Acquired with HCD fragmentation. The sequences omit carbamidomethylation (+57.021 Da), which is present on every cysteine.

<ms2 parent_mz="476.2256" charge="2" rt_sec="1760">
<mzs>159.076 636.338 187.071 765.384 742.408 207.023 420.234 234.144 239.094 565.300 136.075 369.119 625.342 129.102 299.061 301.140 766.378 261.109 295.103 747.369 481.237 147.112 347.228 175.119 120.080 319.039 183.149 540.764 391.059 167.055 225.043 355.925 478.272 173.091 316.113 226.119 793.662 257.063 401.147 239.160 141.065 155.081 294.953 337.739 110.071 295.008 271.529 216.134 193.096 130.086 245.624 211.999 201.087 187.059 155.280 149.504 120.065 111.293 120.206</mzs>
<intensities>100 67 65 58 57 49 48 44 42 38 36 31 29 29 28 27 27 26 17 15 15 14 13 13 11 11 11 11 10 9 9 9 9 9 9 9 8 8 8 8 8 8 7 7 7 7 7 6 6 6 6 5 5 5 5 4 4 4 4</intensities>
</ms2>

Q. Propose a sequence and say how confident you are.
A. DAEASMISK
How sure: 99%

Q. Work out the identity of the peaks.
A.
mz,ion
147.11,y1
234.14,y2
347.23,y3
478.27,y4
565.30,y5
636.34,y6
765.38,y7
187.07,b2
316.11,b3
129.10,y1-H2O
130.09,y1-NH3
216.13,y2-H2O
747.37,y7-H2O
159.08,a2

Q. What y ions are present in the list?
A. y1, y2, y3, y4, y5, y6 and y7.

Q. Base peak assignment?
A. m/z 159.076 is a2: the first 2 residues (DA), charge 1+, minus CO.